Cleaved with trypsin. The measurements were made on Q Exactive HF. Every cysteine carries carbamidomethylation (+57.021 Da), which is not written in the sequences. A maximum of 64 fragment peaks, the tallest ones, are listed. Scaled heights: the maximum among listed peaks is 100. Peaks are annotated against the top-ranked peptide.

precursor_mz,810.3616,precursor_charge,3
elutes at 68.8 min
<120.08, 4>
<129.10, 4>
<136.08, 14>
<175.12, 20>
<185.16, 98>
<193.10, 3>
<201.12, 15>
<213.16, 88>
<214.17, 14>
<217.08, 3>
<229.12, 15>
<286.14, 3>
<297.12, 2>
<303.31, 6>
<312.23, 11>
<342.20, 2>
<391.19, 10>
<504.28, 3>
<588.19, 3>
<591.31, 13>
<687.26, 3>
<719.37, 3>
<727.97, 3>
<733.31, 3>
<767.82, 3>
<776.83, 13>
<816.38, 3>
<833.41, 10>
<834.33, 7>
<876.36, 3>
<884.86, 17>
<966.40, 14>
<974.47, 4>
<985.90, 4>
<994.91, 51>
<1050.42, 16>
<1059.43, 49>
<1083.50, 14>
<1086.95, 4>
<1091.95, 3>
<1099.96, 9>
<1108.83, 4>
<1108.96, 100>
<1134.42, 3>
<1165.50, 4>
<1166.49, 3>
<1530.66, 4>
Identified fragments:
175.12	y1
391.19	y3
504.28	y4
591.31	y5
719.37	y6
833.41	y7
1083.50	y9
733.31	y13 2+
776.83	y14 2+
834.33	y15 2+
884.86	y16 2+
966.40	y17 2+
994.91	y18 2+
1059.43	y19 2+
1108.96	y20 2+
1165.50	y21 2+
213.16	b2
312.23	b3
816.38	y7-NH3
767.82	y14-H2O 2+
876.36	y16-NH3 2+
985.90	y18-H2O 2+
1050.42	y19-H2O 2+
1099.96	y20-H2O 2+
185.16	a2
201.12	int(SL)
217.08	int(TD)
229.12	int(VE)
286.14	int(VEG)
342.20	int(IVE)
136.08	Imm-Y
Call: VIVEGYTDSTGSDSYNQSLSER, carrying a sodium ion in place of a proton (+21.982 Da) at an undetermined site, 0.90
Neutral mass: 2428.063 Da